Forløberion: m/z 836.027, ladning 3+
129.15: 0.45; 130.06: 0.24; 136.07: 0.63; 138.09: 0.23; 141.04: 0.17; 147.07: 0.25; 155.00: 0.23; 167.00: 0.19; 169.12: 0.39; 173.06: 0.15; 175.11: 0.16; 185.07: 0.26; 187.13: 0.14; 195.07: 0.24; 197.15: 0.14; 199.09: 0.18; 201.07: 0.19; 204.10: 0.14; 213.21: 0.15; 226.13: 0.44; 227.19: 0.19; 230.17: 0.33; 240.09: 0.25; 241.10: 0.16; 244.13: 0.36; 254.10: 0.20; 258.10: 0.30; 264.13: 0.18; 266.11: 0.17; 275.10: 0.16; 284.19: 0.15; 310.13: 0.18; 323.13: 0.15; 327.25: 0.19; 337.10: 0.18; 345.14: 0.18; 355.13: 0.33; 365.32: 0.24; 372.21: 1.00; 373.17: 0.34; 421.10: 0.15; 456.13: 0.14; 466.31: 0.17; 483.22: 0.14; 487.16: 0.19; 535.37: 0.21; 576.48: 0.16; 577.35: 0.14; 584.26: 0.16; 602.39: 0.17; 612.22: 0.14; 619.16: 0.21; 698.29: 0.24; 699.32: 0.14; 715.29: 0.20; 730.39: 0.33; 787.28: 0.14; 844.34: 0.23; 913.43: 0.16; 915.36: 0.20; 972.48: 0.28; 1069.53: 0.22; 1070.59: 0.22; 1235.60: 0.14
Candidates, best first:
* TQDQQEYYVTT[Phospho]PGAEVEDPQK	likely, 70%
* TQDQQEYYVT[Phospho]TPGAEVEDPQK	long shot, 25%
Neutral mass: 2505.059 Da
Peak identities (first sequence): {"129.15": "y1-H2O", "136.07": "immonium Y", "138.09": "y2++", "147.07": "y1", "230.17": "b2", "244.13": "y4++", "275.10": "y2", "345.14": "b3", "372.21": "y3", "373.17": "y3 isotope", "456.13": "b4-NH3", "487.16": "y4", "535.37": "y10++", "584.26": "b5-NH3", "715.29": "y6", "730.39": "b6", "787.28": "b13-H2O++", "844.34": "y7", "915.36": "y8", "972.48": "y9", "1069.53": "y10"}

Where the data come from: Species: Mus musculus. Analysis was carried out on Orbitrap Fusion Lumos. Fragment m/z values are accurate only to about 0.5.